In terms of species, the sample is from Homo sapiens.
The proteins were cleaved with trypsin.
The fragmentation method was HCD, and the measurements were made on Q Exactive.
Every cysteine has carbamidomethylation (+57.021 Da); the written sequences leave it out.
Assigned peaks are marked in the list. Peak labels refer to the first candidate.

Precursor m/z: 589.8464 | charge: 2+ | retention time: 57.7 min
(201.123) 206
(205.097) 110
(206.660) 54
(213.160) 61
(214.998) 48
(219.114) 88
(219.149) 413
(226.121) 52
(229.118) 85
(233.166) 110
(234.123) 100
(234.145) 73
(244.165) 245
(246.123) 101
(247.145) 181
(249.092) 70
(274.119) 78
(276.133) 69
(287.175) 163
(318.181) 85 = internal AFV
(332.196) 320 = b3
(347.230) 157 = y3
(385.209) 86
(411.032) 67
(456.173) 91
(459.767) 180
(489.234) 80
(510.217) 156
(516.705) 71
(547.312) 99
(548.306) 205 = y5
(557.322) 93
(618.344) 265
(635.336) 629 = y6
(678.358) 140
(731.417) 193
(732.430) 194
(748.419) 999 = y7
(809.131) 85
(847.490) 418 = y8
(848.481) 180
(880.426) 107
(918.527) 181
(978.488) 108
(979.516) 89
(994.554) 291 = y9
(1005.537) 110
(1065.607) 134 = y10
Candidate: LAFVLSSNSLK
ID confidence: firm, 99%
Share of listed intensity explained: 40% | Backbone bonds with an ion: 7 of 10 | Precursor neutral mass: 1177.678 Da